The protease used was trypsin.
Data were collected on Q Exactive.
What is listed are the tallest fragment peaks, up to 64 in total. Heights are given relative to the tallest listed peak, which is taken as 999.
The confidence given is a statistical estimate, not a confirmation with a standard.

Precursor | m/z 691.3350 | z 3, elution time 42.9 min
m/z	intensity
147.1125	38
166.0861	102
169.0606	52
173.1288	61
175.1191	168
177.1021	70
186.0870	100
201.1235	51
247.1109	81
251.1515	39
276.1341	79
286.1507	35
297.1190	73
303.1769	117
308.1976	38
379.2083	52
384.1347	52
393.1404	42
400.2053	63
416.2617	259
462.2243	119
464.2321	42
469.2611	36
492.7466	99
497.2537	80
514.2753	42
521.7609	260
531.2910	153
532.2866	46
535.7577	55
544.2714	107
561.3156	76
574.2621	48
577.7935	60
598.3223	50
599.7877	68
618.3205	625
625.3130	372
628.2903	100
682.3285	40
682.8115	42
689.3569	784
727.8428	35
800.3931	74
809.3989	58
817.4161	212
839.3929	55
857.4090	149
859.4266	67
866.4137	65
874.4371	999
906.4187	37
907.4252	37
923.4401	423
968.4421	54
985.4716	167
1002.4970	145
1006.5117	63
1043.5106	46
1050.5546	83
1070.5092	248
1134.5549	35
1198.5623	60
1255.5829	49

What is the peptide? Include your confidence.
{"VM[+15.9949]LHQPSGGFQGQASDIQR": 0.99}

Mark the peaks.
- y1, 175.1191
- int(QG), 186.0870
- b2, 247.1109
- int(LH), 251.1515
- int(FQ), 276.1341
- y2-NH3, 286.1507
- y2, 303.1769
- int(LHQ), 379.2083
- y7-H2O^2+, 400.2053
- y3, 416.2617
- b9^2+, 462.2243
- a4, 469.2611
- y9-H2O^2+, 492.7466
- b4, 497.2537
- y4, 531.2910
- b10^2+, 535.7577
- b5-CH4SO, 561.3156
- int(PSGGFQ), 574.2621
- b11^2+, 599.7877
- y5, 618.3205
- b5, 625.3130
- y6, 689.3569
- b14^2+, 727.8428
- y7-NH3, 800.3931
- b7, 809.3989
- y7, 817.4161
- y8-NH3, 857.4090
- b8, 866.4137
- y8, 874.4371
- b9-NH3, 906.4187
- b9-NH3 isotope, 907.4252
- b9, 923.4401
- y9-NH3, 985.4716
- y9, 1002.4970
- b10-CH4SO, 1006.5117
- b10, 1070.5092
- b11, 1198.5623
- b12, 1255.5829

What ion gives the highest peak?
The m/z 874.4371 peak is y8, meaning the last 8 residues (GQASDIQR), charge 1+.

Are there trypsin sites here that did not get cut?
No, none.